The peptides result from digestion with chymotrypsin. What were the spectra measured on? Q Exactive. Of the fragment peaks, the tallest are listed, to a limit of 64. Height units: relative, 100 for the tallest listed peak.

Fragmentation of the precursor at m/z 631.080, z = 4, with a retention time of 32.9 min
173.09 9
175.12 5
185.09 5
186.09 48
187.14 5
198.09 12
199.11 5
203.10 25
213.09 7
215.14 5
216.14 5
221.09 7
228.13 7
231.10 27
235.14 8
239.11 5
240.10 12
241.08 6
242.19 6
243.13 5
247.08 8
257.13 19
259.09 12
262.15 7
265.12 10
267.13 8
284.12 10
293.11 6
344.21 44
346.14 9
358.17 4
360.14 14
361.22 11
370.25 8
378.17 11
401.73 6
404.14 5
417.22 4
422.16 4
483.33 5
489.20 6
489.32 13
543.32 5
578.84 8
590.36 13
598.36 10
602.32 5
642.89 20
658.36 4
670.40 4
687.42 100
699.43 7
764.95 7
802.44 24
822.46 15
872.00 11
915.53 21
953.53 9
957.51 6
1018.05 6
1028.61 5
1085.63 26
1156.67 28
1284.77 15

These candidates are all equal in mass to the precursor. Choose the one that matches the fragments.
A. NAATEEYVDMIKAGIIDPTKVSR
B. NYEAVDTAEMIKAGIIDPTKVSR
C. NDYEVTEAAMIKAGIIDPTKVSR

NAATEEYVDMIKAGIIDPTKVSR, listed as A. How many b and y ions match? 26 for A, 19 for B and 19 for C.

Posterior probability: 99%
Peak labels:
- 687.42: y6
- 186.09: b2
- 344.21: y6^2+
- 1156.67: y11
- 231.10: int. TE
- 1085.63: y10
- 203.10: int. TE-CO
- 802.44: y7
- 915.53: y8
- 642.89: y12^2+
- 257.13: b3
- 822.46: y15^2+
- 1284.77: y12
- 360.14: int. TEE
- 590.36: y5
- 489.32: y4
- 259.09: int. EE
- 240.10: b3-NH3
- 361.22: y3
- 872.00: y16^2+
- 378.17: int. YVD
- 265.12: int. EY-CO
- 346.14: int. VDM
- 173.09: int. AT
- 953.53: y17^2+
- 247.08: int. DM
- 370.25: int. IKAG
- 578.84: y11^2+
- 213.09: int. DP
- 699.43: y13^2+
- 262.15: y2
- 764.95: y14^2+
- 1018.05: y18^2+
- 293.11: int. EY
- 241.08: int. EE-H2O
- 242.19: int. IK
- 401.73: y7^2+
- 199.11: int. PT
- 175.12: y1
- 1028.61: y9
- 543.32: y10^2+
- 185.09: int. DP-CO
- 404.14: int. EEY-H2O
- 239.11: b3-H2O
- 422.16: int. EEY
- 670.40: y6-NH3
- 358.17: b4